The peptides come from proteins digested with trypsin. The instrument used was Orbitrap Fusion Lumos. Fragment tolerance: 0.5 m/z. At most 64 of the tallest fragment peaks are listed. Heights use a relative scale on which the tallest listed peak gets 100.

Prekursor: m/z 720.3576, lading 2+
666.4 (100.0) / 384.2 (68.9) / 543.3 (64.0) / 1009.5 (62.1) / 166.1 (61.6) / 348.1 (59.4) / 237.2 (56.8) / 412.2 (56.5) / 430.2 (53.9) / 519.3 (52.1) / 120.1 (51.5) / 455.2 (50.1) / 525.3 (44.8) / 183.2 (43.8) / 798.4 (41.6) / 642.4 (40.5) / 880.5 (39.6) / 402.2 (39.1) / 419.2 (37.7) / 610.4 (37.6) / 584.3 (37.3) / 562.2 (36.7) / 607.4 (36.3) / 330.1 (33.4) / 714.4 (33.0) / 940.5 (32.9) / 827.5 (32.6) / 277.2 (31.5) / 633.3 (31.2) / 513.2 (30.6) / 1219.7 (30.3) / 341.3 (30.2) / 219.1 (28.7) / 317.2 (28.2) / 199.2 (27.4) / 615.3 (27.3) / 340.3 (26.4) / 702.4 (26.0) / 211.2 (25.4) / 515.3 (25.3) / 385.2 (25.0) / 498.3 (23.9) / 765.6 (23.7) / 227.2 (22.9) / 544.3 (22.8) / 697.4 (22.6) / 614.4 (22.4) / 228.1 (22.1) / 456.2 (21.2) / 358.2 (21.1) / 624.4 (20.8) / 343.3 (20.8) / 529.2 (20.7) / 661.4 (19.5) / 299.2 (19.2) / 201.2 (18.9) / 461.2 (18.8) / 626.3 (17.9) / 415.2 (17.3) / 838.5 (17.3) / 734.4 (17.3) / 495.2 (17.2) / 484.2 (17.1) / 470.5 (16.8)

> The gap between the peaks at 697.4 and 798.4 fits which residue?
Here the gap is 101.0, a match for threonine (T) with its residue mass of 101.0.

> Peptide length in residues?
14 residues.

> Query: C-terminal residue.
F, phenylalanine.

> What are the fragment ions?
120.1 = imm F | 166.1 = y1 | 219.1 = y2-H2O | 237.2 = y2 | 299.2 = b4-H2O | 317.2 = b4 | 384.2 = y3 | 385.2 = y3 iso1 | 402.2 = a5 | 412.2 = b5-H2O | 430.2 = b5 | 495.2 = y4-H2O | 513.2 = y4 | 515.3 = a6 | 525.3 = b6-H2O | 543.3 = b6 | 544.3 = b6 iso1 | 584.3 = y5 | 614.4 = a7 | 624.4 = b7-H2O | 642.4 = b7 | 697.4 = y6 | 798.4 = y7 | 838.5 = b9-H2O

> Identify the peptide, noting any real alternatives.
{"SDGGLLVTLAEM[Oxidation]AF": "99%"}